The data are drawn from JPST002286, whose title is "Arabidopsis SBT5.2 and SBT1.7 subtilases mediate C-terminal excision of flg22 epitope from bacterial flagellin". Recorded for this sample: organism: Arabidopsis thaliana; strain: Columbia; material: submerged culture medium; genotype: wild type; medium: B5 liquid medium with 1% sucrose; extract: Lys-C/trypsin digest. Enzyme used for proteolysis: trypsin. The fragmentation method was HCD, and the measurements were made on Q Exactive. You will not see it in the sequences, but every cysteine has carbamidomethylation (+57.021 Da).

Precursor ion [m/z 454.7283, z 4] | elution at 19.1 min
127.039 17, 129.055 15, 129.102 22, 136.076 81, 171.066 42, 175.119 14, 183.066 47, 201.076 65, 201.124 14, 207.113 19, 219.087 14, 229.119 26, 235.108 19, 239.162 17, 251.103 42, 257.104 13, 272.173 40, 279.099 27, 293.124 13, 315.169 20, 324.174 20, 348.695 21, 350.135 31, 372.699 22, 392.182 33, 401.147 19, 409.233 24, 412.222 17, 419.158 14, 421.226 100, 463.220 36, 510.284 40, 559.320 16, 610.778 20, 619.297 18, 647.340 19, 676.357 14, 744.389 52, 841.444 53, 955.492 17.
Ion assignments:
* 175.119 = y1 +R
* 272.173 = y2 +P
* 409.233 = y3 +H
* 510.284 = y4 +T
* 647.340 = y5 +H
* 324.174 = y5 2+
* 744.389 = y6 +P
* 372.699 = y6 2+
* 841.444 = y7 +P
* 421.226 = y7 2+
* 955.492 = y8 +N
* 229.119 = b2 +ID
* 392.182 = b3 +Y
* 315.169 = y5-H2O 2+
* 412.222 = y7-H2O 2+
* 619.297 = y11-NH3 2+
* 201.124 = a2
* 251.103 = DY-CO internal
* 279.099 = DY internal
* 136.076 = imm Y
Peptide call: IDYGINGQNPPHTHPR
Confidence: 65%
Could also be: IDYAVNGQNPPHTHPR 25%
Precursor neutral mass: 1814.884 Da